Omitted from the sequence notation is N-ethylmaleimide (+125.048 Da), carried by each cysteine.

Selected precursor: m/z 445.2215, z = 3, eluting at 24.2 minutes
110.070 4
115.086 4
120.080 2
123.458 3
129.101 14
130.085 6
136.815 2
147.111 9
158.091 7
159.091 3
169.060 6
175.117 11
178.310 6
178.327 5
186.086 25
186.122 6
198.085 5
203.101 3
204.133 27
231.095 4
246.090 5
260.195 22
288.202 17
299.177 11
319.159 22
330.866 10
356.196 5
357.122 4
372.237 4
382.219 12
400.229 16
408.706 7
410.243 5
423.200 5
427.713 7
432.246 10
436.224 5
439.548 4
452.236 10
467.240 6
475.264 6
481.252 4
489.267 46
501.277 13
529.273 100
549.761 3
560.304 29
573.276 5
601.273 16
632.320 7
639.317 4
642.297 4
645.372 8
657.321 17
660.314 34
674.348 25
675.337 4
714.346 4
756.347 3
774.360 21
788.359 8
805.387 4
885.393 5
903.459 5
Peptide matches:
1. RAATEMNAGLDGK - very high
Modified residues: none | Theoretical neutral mass: 1332.6456 Da | Explained intensity: 70% | Bond coverage: 9 of 12 | Observed mass: 1332.643 Da
Annotated peaks: 129.101 is y1-H2O, 130.085 is y1-NH3, 147.111 is y1, 158.091 is int(NA-CO), 186.086 is int(NA), 186.122 is y2-H2O, 203.101 is int(TE-CO), 204.133 is y2, 231.095 is int(TE), 246.090 is int(MN), 319.159 is y3, 356.196 is int(NAGL), 372.237 is a4, 382.219 is b4-H2O, 400.229 is b4, 423.200 is b8 2+, 432.246 is y4, 439.548 is precursor-NH3 3+, 489.267 is y5, 501.277 is a5, 529.273 is b5, 560.304 is y6, 632.320 is a6, 642.297 is b6-H2O, 657.321 is y7-NH3, 660.314 is b6, 674.348 is y7, 756.347 is b7-H2O, 774.360 is b7, 788.359 is y8-NH3, 805.387 is y8, 885.393 is b9-NH3

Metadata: Species in the dataset: Yarrowia lipolytica and Rhodotorula toruloides. Sample conditions: strain: IFO0880; material: cells; method: label-free data-dependent acquisition, Orbitrap Fusion Lumos. Proteins were subjected to digestion with trypsin. Tandem mass spectra were obtained by HCD.